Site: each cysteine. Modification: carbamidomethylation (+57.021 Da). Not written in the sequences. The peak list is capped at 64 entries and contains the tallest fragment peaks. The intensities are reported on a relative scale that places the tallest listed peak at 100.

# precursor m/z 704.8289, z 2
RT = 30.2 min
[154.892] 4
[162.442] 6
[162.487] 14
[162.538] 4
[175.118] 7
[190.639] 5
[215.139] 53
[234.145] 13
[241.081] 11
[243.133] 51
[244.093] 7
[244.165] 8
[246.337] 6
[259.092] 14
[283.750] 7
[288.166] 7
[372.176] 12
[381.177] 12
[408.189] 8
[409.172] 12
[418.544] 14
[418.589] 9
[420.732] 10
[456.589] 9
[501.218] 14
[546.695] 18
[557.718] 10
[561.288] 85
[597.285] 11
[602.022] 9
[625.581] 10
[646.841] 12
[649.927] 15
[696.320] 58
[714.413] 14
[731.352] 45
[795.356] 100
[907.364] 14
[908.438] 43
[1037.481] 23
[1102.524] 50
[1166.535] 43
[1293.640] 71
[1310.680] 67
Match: LEEEISM[+15.9949]PTESK (almost certain)
Mass error: -0.5 ppm; Share of listed intensity explained: 56%; Bonds covered: 6 of 11; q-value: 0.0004; Protein: LOW QUALITY PROTEIN: microtubule-associated protein 1A-like (LOC113106275, A0A6P6PRR7); Position in protein: 746-757
Peak labels: 215.139 = a2, 234.145 = y2, 241.081 = int. EE-18, 243.133 = b2, 259.092 = int. EE, 372.176 = b3, 501.218 = b4, 561.288 = y5, 696.320 = parent-17(2+), 731.352 = y7-64, 795.356 = y7, 908.438 = y8, 1037.481 = y9, 1102.524 = y10-64

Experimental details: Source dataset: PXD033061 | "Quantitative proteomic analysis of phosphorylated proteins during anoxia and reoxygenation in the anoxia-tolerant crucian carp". This sample is of Carassius carassius origin. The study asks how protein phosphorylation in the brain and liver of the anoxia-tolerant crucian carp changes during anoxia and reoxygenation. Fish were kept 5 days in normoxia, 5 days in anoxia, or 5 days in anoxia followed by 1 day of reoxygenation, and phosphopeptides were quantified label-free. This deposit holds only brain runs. The sample: material: brain; extract: phosphopeptides (TiO2 enrichment). Proteolysis: trypsin. Instrument: Q Exactive.